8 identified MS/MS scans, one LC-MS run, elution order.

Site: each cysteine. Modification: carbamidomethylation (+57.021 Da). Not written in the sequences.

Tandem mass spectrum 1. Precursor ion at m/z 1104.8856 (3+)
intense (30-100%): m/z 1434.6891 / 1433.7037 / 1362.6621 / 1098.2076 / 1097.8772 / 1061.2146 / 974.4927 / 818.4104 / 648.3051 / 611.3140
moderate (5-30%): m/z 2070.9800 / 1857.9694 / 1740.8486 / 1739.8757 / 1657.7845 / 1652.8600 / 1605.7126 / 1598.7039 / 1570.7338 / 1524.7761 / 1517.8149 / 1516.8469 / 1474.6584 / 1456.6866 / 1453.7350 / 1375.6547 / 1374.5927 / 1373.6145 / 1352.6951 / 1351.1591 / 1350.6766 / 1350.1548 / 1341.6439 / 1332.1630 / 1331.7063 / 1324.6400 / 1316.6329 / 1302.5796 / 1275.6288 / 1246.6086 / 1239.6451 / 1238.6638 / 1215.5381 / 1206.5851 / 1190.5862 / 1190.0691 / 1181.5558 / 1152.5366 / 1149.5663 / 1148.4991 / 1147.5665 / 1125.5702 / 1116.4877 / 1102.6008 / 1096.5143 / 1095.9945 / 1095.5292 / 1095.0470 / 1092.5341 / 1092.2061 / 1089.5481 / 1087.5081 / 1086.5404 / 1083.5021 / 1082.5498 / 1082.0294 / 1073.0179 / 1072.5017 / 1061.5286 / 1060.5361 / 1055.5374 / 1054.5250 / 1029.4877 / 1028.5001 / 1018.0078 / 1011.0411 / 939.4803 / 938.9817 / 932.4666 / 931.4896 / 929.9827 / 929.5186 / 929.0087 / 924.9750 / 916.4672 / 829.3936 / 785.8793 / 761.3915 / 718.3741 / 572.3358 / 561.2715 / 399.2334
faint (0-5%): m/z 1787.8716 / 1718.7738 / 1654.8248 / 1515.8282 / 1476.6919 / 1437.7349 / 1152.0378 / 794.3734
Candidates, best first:
1) ELRPDQLTTALNTAQSHASQSELGISSNGQR selected as M+3 (0.99)
Protein's organism: Nasonia vitripennis | Order taken from the database: E1-R3, P4-D5, Q6-A10, T13-A14, S27-R31
Fragment ions: {"399.2334": "b3", "561.2715": "y5", "611.3140": "b5", "648.3051": "y6", "718.3741": "b13-H2O²⁺", "761.3915": "y7", "785.8793": "y15²⁺", "818.4104": "y8", "829.3936": "y16²⁺", "929.9827": "b17-H2O²⁺", "931.4896": "y9", "938.9817": "b17²⁺", "939.4803": "b17²⁺ isotope", "974.4927": "b18²⁺", "1018.0078": "b19²⁺", "1060.5361": "y10", "1073.0179": "b20-H2O²⁺", "1082.0294": "b20²⁺", "1097.8772": "p-H2O³⁺", "1098.2076": "p-NH3³⁺", "1125.5702": "b10", "1147.5665": "y11", "1181.5558": "b22-NH3²⁺", "1190.0691": "b22²⁺", "1238.6638": "b11", "1246.6086": "b23²⁺", "1275.6288": "y12", "1341.6439": "y26-NH3²⁺", "1350.1548": "y26²⁺", "1352.6951": "b12", "1362.6621": "y13", "1433.7037": "y14", "1524.7761": "b14", "1570.7338": "y15", "1652.8600": "b15", "1657.7845": "y16", "1739.8757": "b16"}

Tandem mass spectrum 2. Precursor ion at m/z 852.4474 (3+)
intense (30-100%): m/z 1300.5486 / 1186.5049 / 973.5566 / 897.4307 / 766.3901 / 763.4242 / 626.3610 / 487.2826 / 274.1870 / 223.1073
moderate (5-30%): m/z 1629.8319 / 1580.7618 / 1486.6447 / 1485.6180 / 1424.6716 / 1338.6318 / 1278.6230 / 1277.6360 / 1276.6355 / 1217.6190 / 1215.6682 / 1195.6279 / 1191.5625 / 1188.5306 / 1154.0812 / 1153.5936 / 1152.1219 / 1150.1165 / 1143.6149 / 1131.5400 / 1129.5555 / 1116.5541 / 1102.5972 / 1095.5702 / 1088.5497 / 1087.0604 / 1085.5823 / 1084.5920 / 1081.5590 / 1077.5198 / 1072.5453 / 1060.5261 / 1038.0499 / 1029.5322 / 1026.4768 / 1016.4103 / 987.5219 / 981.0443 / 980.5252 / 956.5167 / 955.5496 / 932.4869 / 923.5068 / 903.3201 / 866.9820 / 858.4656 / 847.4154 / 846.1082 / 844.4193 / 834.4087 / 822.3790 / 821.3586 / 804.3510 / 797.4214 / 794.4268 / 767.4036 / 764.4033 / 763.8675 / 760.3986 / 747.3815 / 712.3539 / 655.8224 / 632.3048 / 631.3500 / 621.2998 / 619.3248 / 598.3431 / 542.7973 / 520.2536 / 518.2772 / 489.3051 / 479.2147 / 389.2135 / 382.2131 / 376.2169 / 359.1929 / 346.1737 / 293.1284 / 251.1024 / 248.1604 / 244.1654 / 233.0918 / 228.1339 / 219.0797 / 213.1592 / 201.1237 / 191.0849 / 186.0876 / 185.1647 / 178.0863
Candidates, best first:
1) YSLDDNIKQNFLEPLHHLQTK selected as M+2 (0.99)
Order taken from the database: K8-Q9, P14-L15, T20-K21
Fragment ions: {"201.1237": "internal SL", "223.1073": "a2", "228.1339": "internal NI", "233.0918": "b2-H2O", "248.1604": "y2", "251.1024": "b2", "346.1737": "b3-H2O", "359.1929": "y3-NH3", "376.2169": "y3", "382.2131": "y6²⁺", "479.2147": "b4", "487.2826": "y8²⁺", "489.3051": "y4", "542.7973": "y9-H2O²⁺", "598.3431": "internal PLHHL", "626.3610": "y5", "763.4242": "y6", "794.4268": "y13-NH3²⁺", "797.4214": "y20³⁺", "804.3510": "b7-NH3", "821.3586": "b7", "846.1082": "p-NH3³⁺", "858.4656": "y14-NH3²⁺", "866.9820": "y14²⁺", "923.5068": "y15²⁺", "955.5496": "y8-H2O", "956.5167": "y8-NH3", "973.5566": "y8", "980.5252": "y16²⁺", "1029.5322": "y17-NH3²⁺", "1038.0499": "y17²⁺", "1077.5198": "b9", "1084.5920": "y9-H2O", "1085.5823": "y9-NH3", "1087.0604": "y18-NH3²⁺", "1095.5702": "y18²⁺", "1102.5972": "y9", "1143.6149": "y19-NH3²⁺", "1152.1219": "y19²⁺", "1153.5936": "b19²⁺", "1191.5625": "b10", "1195.6279": "y20²⁺", "1215.6682": "y10", "1338.6318": "b11", "1580.7618": "b13"}

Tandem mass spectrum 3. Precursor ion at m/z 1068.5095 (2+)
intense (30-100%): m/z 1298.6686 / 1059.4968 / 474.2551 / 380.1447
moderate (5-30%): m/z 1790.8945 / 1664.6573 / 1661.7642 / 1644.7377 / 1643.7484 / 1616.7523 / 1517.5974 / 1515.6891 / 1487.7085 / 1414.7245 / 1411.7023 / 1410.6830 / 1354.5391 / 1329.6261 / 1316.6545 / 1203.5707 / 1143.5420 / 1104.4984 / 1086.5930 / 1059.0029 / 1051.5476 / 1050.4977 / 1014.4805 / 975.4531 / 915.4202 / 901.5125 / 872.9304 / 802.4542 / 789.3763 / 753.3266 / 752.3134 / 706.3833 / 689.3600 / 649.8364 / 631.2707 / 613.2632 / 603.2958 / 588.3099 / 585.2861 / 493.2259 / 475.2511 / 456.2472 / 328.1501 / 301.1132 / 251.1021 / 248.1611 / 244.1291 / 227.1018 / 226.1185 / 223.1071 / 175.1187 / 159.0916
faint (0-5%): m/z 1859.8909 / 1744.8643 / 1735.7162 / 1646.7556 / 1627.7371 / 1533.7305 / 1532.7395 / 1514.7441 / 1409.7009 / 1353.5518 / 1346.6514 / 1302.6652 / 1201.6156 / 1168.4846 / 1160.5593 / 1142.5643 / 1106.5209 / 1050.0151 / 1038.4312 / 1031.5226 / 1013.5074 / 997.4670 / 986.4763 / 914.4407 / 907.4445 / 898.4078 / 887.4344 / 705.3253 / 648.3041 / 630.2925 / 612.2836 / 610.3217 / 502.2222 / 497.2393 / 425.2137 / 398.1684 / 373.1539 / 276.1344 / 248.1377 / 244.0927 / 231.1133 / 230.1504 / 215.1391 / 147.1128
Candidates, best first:
1) QFDKEGNLVEWWEPETK selected as M+1 (0.99)
Protein's organism: Nasonia vitripennis | Order taken from the database: Q1-F2, P14-E15
Fragment ions: {"147.1128": "y1", "159.0916": "immonium W", "227.1018": "internal EP", "230.1504": "y2-H2O", "244.1291": "internal DK", "248.1377": "a2", "248.1611": "y2", "276.1344": "b2", "301.1132": "internal EGN", "328.1501": "internal PET", "373.1539": "b3-H2O", "456.2472": "y4-H2O", "474.2551": "y4", "502.2222": "b4-NH3", "585.2861": "y5-H2O", "603.2958": "y5", "630.2925": "b5-H2O", "631.2707": "b5-NH3", "648.3041": "b5", "649.8364": "y10-H2O²⁺", "705.3253": "b6", "789.3763": "y6", "872.9304": "y14²⁺", "914.4407": "b8-H2O", "915.4202": "b8-NH3", "975.4531": "y7", "1013.5074": "b9-H2O", "1014.4805": "b9-NH3", "1031.5226": "b9", "1059.0029": "p-H2O²⁺", "1059.4968": "p-NH3²⁺", "1104.4984": "y8", "1142.5643": "b10-H2O", "1143.5420": "b10-NH3", "1160.5593": "b10", "1203.5707": "y9", "1316.6545": "y10", "1329.6261": "b11-NH3", "1346.6514": "b11", "1487.7085": "y12", "1515.6891": "b12-NH3", "1532.7395": "b12", "1533.7305": "b12 isotope", "1616.7523": "y13", "1643.7484": "b13-H2O", "1644.7377": "b13-NH3", "1661.7642": "b13", "1744.8643": "y14", "1859.8909": "y15"}

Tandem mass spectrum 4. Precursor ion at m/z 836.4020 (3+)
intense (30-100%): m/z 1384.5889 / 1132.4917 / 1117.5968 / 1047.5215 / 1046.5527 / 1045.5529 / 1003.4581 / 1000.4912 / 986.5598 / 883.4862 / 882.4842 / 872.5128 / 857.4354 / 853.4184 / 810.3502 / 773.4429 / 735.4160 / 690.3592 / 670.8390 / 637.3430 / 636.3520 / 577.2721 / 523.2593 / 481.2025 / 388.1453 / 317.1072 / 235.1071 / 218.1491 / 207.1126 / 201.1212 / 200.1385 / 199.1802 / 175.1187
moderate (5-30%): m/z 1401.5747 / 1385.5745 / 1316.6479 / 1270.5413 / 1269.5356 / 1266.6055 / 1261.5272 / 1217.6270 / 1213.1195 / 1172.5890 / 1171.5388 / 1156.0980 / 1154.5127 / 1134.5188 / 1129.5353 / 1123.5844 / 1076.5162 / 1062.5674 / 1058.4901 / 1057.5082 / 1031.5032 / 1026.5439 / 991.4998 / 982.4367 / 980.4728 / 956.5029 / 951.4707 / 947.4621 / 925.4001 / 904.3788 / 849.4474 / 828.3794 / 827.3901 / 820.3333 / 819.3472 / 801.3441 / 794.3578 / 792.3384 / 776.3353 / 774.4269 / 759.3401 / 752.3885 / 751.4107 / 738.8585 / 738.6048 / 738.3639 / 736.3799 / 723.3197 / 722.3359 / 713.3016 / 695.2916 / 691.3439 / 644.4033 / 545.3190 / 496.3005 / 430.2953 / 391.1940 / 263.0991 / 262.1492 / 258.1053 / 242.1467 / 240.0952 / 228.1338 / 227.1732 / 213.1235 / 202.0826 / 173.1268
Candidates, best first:
1) SNDAIDKCVEEQMNVEVDLVAK selected as M+1 (0.99)
Protein's organism: Nasonia vitripennis | Order taken from the database: S1-N2, I5-C8, L19-V20, A21-K22
Fragment ions: {"200.1385": "y2-H2O", "201.1212": "y2-NH3", "202.0826": "b2", "218.1491": "y2", "317.1072": "b3", "388.1453": "b4", "430.2953": "y4", "545.3190": "y5", "644.4033": "y6", "695.2916": "b12²⁺", "773.4429": "y7", "872.5128": "y8", "904.3788": "b8", "986.5598": "y9", "1003.4581": "b9", "1117.5968": "y10", "1132.4917": "b10", "1171.5388": "b21-H2O²⁺", "1261.5272": "b11"}

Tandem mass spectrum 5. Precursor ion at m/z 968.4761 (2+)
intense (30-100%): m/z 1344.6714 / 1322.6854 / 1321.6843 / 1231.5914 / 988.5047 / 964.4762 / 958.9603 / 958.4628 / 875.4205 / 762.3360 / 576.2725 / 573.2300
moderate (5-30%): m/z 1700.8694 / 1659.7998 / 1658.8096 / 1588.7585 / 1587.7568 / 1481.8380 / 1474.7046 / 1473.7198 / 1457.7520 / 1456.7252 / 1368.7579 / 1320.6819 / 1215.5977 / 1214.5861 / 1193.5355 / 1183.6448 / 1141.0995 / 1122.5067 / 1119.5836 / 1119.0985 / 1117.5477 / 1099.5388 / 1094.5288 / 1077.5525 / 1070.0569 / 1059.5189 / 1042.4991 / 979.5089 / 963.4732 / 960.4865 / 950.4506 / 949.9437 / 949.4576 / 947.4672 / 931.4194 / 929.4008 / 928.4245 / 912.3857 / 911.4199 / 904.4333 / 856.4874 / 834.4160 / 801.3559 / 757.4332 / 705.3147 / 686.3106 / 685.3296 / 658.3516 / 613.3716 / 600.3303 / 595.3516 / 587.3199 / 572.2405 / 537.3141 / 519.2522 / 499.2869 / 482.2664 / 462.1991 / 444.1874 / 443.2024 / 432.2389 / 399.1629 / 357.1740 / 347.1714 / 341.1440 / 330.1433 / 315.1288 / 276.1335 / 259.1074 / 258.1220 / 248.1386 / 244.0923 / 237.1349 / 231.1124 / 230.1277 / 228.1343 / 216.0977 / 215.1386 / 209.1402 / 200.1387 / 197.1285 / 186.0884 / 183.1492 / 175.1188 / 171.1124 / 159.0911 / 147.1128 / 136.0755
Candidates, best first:
1) QFANELNELLGEGSQER selected as M+2 (0.99)
Protein's organism: Nasonia vitripennis | Order taken from the database: Q1-F2, S14-E16
Fragment ions: {"171.1124": "internal LG", "175.1188": "y1", "186.0884": "internal AN", "200.1387": "internal LN-CO", "216.0977": "internal SQ", "228.1343": "internal LN", "244.0923": "internal NE", "248.1386": "a2", "258.1220": "b2-H2O", "259.1074": "b2-NH3", "276.1335": "b2", "315.1288": "internal ANE", "330.1433": "b3-NH3", "347.1714": "b3", "357.1740": "internal NEL", "443.2024": "b4-H2O", "444.1874": "b4-NH3", "462.1991": "internal FANE", "519.2522": "y4", "572.2405": "b5-H2O", "573.2300": "b5-NH3", "576.2725": "y5", "685.3296": "b6-H2O", "686.3106": "b6-NH3", "705.3147": "y6", "762.3360": "y7", "875.4205": "y8", "929.4008": "b8-NH3", "958.4628": "p-H2O²⁺", "958.9603": "p-NH3²⁺", "988.5047": "y9", "1059.5189": "b9", "1099.5388": "y10-H2O", "1117.5477": "y10", "1231.5914": "y11", "1344.6714": "y12", "1473.7198": "y13", "1587.7568": "y14", "1588.7585": "y14 isotope", "1658.8096": "y15", "1659.7998": "y15 isotope"}

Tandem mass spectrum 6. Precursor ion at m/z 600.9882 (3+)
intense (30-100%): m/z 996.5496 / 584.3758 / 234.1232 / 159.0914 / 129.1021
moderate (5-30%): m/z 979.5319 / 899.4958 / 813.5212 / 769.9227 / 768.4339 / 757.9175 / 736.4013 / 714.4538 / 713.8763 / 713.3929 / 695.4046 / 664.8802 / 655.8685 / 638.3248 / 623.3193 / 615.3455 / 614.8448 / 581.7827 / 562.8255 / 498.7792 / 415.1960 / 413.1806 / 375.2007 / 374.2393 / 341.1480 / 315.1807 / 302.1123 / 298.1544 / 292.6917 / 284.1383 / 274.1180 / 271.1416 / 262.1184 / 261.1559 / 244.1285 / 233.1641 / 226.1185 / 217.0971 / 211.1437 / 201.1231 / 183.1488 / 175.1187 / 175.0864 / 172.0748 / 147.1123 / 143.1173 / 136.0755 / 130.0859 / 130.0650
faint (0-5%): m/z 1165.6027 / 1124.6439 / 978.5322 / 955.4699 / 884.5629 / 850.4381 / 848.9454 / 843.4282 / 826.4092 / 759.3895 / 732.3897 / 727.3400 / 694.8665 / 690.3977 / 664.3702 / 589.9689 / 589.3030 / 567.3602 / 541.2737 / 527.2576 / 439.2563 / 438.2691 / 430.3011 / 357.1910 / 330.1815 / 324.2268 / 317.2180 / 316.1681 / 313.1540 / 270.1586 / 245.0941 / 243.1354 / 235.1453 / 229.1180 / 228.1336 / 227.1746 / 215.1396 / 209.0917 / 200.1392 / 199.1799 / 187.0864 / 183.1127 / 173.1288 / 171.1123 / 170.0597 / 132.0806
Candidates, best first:
1) NFLDWKPWEPLLNK selected as M+1 (0.99)
Protein's organism: Nasonia vitripennis | Order taken from the database: N1-F2, W8-E9, P10-L11
Fragment ions: {"129.1021": "y1-H2O", "130.0859": "y1-NH3", "147.1123": "y1", "159.0914": "immonium W", "183.1488": "internal PL-CO", "199.1799": "internal LL-CO", "200.1392": "internal LN-CO", "201.1231": "internal LD-CO", "211.1437": "internal PL", "227.1746": "internal LL", "228.1336": "internal LN", "229.1180": "internal LD", "234.1232": "a2", "244.1285": "y2-NH3", "245.0941": "b2-NH3", "261.1559": "y2", "262.1184": "b2", "274.1180": "internal DW-CO", "284.1383": "internal PW", "292.6917": "y5²⁺", "302.1123": "internal DW", "315.1807": "internal WK", "324.2268": "internal PLL", "357.1910": "b3-H2O", "374.2393": "y3", "375.2007": "b3", "413.1806": "internal PWE", "415.1960": "internal LDW", "438.2691": "internal PLLN", "498.7792": "y8²⁺", "527.2576": "internal DWKP", "541.2737": "internal KPWE", "562.8255": "y9²⁺", "584.3758": "y5", "623.3193": "internal PWEPL", "655.8685": "y10²⁺", "695.4046": "y6-H2O", "736.4013": "internal PWEPLL", "769.9227": "y12²⁺", "899.4958": "y7", "978.5322": "y8-H2O", "979.5319": "y8-NH3", "996.5496": "y8", "1124.6439": "y9"}

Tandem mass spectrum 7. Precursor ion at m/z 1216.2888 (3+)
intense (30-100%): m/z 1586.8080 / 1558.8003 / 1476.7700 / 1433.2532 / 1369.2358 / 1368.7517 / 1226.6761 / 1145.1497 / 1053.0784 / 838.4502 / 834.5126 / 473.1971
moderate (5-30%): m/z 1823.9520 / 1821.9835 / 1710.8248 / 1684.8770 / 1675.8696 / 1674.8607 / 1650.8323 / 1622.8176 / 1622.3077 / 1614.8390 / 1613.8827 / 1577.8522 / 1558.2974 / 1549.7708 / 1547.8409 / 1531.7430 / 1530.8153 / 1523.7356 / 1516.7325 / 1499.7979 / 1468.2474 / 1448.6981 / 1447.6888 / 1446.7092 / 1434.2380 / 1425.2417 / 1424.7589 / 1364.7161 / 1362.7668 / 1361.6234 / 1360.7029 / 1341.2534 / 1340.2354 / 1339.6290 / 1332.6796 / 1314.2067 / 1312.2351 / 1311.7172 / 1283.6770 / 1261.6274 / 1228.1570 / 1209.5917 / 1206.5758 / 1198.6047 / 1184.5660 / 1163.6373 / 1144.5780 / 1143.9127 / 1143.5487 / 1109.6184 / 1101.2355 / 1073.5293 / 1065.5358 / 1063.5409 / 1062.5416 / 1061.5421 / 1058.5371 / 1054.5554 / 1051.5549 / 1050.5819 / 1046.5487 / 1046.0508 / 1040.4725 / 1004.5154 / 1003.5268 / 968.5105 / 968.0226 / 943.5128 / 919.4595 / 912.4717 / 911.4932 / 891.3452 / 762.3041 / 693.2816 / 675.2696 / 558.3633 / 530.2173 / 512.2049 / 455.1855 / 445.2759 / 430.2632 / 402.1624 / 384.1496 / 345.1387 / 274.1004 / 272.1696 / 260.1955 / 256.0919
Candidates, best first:
1) DTGAGAGYSEGGGLYALGLIHANHGAAITDYLLGQLK selected as M+2 (0.99)
Protein's organism: Nasonia vitripennis | Order taken from the database: D1-G3, G13-L14, G18-L19, G25-I28, T29-D30, Y31-L32, G34-Q35, L36-K37
Fragment ions: {"256.0919": "b3-H2O", "260.1955": "y2", "274.1004": "b3", "345.1387": "b4", "384.1496": "b5-H2O", "402.1624": "b5", "445.2759": "y4", "455.1855": "b6-H2O", "473.1971": "b6", "512.2049": "b7-H2O", "530.2173": "b7", "558.3633": "y5", "675.2696": "b8-H2O", "693.2816": "b8", "762.3041": "b9-H2O", "834.5126": "y7", "891.3452": "b10-H2O", "911.4932": "y17²⁺", "968.0226": "y18²⁺", "1050.5819": "y9", "1053.0784": "y20²⁺", "1073.5293": "b23²⁺", "1109.6184": "y21²⁺", "1145.1497": "y22²⁺", "1209.5917": "p-H2O³⁺", "1226.6761": "y23²⁺", "1311.7172": "y25²⁺", "1339.6290": "b29-H2O²⁺", "1340.2354": "y26²⁺", "1362.7668": "y13", "1368.7517": "y27²⁺", "1424.7589": "y28-NH3²⁺", "1433.2532": "y28²⁺", "1468.2474": "y29-NH3²⁺", "1476.7700": "y29²⁺", "1499.7979": "y14", "1549.7708": "y30-NH3²⁺", "1558.2974": "y30²⁺", "1558.8003": "y30²⁺ isotope", "1586.8080": "y31²⁺", "1613.8827": "y15", "1650.8323": "y33²⁺", "1684.8770": "y16", "1710.8248": "b19", "1821.9835": "y17"}

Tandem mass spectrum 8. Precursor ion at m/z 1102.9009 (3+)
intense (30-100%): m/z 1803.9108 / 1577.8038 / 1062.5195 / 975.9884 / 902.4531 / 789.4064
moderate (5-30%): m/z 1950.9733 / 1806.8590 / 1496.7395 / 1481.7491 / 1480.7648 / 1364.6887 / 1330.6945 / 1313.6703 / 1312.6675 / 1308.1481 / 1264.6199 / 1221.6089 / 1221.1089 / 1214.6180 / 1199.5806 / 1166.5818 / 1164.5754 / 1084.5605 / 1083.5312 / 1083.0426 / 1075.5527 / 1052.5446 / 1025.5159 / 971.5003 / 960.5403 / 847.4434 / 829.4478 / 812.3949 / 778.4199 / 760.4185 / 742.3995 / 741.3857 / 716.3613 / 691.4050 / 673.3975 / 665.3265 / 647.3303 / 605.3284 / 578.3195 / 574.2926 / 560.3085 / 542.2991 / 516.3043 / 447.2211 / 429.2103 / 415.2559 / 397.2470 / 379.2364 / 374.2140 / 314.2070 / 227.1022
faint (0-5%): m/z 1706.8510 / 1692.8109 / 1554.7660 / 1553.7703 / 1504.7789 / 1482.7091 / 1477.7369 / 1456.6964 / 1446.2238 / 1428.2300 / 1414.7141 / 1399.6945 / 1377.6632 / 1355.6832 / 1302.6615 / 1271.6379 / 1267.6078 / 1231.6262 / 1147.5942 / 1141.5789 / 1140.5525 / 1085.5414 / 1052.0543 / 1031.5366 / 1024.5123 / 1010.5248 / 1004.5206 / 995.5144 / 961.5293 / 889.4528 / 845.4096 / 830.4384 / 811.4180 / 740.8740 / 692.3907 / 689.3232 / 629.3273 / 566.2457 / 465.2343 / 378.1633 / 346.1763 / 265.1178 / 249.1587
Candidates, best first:
1) SLITYISSLYDVFPEPPAIHPLYDAEAQR selected as M+1 (0.99)
Protein's organism: Nasonia vitripennis | Order taken from the database: S1-I3, P17-A18, P21-Y23, A25-E26, A27-R29
Fragment ions: {"227.1022": "internal PE", "265.1178": "internal TY", "314.2070": "b3", "374.2140": "y3", "378.1633": "internal YDV", "379.2364": "internal PPAI", "397.2470": "b4-H2O", "415.2559": "b4", "465.2343": "internal TYIS", "560.3085": "b5-H2O", "574.2926": "y5", "578.3195": "b5", "605.3284": "internal PEPPAI", "673.3975": "b6-H2O", "689.3232": "y6", "691.4050": "b6", "740.8740": "y13²⁺", "760.4185": "b7-H2O", "789.4064": "y14²⁺", "845.4096": "y15-NH3²⁺", "847.4434": "b8-H2O", "902.4531": "y16²⁺", "960.5403": "b9-H2O", "975.9884": "y17²⁺", "1025.5159": "y18²⁺", "1062.5195": "y9", "1083.0426": "y19²⁺", "1164.5754": "y20²⁺", "1199.5806": "y10", "1221.1089": "y21²⁺", "1221.6089": "y21²⁺ isotope", "1264.6199": "y22²⁺", "1308.1481": "y23²⁺", "1312.6675": "y11", "1313.6703": "y11 isotope", "1364.6887": "y24²⁺", "1446.2238": "y25²⁺", "1480.7648": "y13", "1496.7395": "y26²⁺", "1577.8038": "y14", "1706.8510": "y15", "1803.9108": "y16", "1950.9733": "y17"}

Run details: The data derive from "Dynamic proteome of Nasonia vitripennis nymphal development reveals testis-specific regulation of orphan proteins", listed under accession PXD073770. The sample was taken from Nasonia vitripennis. Proteins were digested with trypsin. Mass spectrometer used: Q Exactive HF.